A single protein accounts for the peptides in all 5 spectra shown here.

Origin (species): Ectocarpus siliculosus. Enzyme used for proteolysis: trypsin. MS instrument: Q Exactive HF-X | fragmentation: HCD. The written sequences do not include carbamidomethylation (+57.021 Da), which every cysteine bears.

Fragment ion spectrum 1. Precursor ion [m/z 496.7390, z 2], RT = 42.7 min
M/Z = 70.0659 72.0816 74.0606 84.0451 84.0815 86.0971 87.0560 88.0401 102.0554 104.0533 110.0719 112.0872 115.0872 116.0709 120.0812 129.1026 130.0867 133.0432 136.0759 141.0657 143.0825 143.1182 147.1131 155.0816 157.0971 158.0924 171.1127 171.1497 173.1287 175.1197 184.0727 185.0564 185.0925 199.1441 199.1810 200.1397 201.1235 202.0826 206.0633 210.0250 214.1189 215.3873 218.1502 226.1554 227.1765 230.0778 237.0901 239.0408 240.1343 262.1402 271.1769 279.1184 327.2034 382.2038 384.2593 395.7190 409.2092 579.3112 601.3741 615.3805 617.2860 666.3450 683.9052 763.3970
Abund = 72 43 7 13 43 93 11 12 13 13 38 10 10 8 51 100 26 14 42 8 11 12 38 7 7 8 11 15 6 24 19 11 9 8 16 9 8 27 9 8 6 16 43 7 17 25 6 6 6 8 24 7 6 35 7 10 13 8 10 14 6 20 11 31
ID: NDPSGIFDK - firm, 99%
Assigned peaks: 147.1131 -> y1 +K, 262.1402 -> y2 +D, 409.2092 -> y3 +F, 579.3112 -> y5 +GI, 666.3450 -> y6 +S, 763.3970 -> y7 +P, 382.2038 -> y7++, 230.0778 -> b2 +ND, 129.1026 -> y1-H2O, 130.0867 -> y1-NH3, 87.0560 -> a1, 202.0826 -> a2, 70.0659 -> P immonium, 84.0815 -> K-NH3 immonium, 86.0971 -> L/I immonium, 88.0401 -> D immonium, 120.0812 -> F immonium

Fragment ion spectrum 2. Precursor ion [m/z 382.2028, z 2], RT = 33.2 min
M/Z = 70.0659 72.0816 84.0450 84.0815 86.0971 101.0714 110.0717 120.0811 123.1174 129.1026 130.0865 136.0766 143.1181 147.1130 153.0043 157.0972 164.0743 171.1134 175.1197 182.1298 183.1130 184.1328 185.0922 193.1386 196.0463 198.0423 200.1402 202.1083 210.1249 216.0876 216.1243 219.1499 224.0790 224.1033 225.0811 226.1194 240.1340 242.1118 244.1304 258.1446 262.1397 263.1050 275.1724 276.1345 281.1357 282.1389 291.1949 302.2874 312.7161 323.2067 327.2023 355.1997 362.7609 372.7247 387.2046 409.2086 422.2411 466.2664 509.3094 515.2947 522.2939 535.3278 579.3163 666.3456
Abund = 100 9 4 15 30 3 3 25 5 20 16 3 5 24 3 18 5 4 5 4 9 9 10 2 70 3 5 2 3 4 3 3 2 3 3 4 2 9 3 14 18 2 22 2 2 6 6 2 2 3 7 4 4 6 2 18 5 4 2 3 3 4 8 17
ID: PSGIFDK - firm, 99%
Assigned peaks: 147.1130 -> y1 +K, 262.1397 -> y2 +D, 409.2086 -> y3 +F, 522.2939 -> y4 +I, 579.3163 -> y5 +G, 666.3456 -> y6 +S, 185.0922 -> b2 +PS, 242.1118 -> b3 +G, 355.1997 -> b4 +I, 129.1026 -> y1-H2O, 130.0865 -> y1-NH3, 244.1304 -> y2-H2O, 224.1033 -> b3-H2O, 157.0972 -> a2, 327.2023 -> a4, 143.1181 -> int GI-CO, 171.1134 -> int GI, 240.1340 -> int SGI-H2O, 258.1446 -> int SGI, 263.1050 -> int FD, 70.0659 -> P immonium, 84.0815 -> K-NH3 immonium, 86.0971 -> L/I immonium, 120.0811 -> F immonium

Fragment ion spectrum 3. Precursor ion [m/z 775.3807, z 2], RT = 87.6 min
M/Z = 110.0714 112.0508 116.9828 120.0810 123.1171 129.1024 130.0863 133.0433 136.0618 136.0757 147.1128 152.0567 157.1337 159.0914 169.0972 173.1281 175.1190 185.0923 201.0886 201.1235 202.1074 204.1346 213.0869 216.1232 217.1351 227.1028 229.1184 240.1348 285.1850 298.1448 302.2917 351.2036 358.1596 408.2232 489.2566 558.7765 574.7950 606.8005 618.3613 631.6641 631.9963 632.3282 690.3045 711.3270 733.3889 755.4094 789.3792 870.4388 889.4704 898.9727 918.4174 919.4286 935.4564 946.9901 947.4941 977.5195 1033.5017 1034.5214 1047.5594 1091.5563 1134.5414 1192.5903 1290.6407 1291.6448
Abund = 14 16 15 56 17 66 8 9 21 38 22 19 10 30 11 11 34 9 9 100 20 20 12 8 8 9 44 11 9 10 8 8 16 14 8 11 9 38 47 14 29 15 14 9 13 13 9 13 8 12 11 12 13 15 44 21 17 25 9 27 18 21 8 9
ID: DIETGGPFDPLGFGK - firm, 99%
Assigned peaks: 147.1128 -> y1 +K, 204.1346 -> y2 +G, 351.2036 -> y3 +F, 408.2232 -> y4 +G, 618.3613 -> y6 +PL, 733.3889 -> y7 +D, 977.5195 -> y9 +PF, 489.2566 -> y9++, 1034.5214 -> y10 +G, 1091.5563 -> y11 +G, 1192.5903 -> y12 +T, 229.1184 -> b2 +DI, 358.1596 -> b3 +E, 129.1024 -> y1-H2O, 130.0863 -> y1-NH3, 201.1235 -> a2, 120.0810 -> F immonium

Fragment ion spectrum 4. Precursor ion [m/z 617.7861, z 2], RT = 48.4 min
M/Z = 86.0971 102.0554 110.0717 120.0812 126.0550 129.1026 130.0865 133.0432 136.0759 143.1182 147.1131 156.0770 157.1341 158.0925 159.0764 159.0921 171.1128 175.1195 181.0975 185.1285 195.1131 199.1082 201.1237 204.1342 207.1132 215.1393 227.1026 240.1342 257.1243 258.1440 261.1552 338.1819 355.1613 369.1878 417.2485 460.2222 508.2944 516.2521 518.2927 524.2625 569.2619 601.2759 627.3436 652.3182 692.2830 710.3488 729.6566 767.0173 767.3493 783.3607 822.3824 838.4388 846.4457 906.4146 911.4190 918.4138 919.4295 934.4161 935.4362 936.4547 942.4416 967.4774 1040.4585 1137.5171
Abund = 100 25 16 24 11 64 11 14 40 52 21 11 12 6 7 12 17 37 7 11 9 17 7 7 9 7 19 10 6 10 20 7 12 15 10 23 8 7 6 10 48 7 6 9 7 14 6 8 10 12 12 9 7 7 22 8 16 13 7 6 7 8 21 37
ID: PPEQMQWYR - firm, 99%
Assigned peaks: 175.1195 -> y1 +R, 338.1819 -> y2 +Y, 524.2625 -> y3 +W, 652.3182 -> y4 +Q, 783.3607 -> y5 +M, 911.4190 -> y6 +Q, 1040.4585 -> y7 +E, 1137.5171 -> y8 +P, 569.2619 -> y8++, 195.1131 -> b2 +PP, 158.0925 -> y1-NH3, 355.1613 -> int PEQ, 102.0554 -> E immonium, 136.0759 -> Y immonium, 159.0921 -> W immonium

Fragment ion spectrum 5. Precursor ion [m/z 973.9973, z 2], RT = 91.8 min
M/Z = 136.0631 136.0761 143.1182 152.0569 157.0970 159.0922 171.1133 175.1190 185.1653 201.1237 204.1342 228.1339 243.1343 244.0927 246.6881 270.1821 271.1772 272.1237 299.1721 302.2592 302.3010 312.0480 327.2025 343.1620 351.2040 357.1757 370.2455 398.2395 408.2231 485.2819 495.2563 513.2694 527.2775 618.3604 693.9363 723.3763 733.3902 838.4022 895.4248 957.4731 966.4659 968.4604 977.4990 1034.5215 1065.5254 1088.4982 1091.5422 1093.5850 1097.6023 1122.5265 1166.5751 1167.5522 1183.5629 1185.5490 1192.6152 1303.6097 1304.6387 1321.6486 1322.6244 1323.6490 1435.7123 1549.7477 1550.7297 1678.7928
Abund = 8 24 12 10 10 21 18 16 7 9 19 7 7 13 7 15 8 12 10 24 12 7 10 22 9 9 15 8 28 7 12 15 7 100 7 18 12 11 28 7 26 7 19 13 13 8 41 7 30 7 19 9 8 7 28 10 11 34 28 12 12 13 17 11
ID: GLVGADIETGGPFDPLGFGK - firm, 99%
Assigned peaks: 204.1342 -> y2 +GK, 351.2040 -> y3 +F, 408.2231 -> y4 +G, 618.3604 -> y6 +PL, 733.3902 -> y7 +D, 977.4990 -> y9 +PF, 1034.5215 -> y10 +G, 1091.5422 -> y11 +G, 1192.6152 -> y12 +T, 1321.6486 -> y13 +E, 1549.7477 -> y15 +DI, 171.1133 -> b2 +GL, 270.1821 -> b3 +V, 327.2025 -> b4 +G, 398.2395 -> b5 +A, 513.2694 -> b6 +D, 1303.6097 -> y13-H2O, 1304.6387 -> y13-NH3, 495.2563 -> b6-H2O, 143.1182 -> a2, 370.2455 -> a5, 157.0970 -> int VG, 228.1339 -> int VGA, 243.1343 -> int IE, 244.0927 -> int GAD, 343.1620 -> int VGAD, 357.1757 -> int GADI

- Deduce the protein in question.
  Light harvesting complex protein (LHCP5, D8LDI3).

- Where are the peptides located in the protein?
  GLVGADIETGGPFDPLGFGK (63-82), DIETGGPFDPLGFGK (68-82), PPEQMQWYR (85-93), NDPSGIFDK (119-127), PSGIFDK (121-127).

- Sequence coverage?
  Covered residues: 38/231 (16%).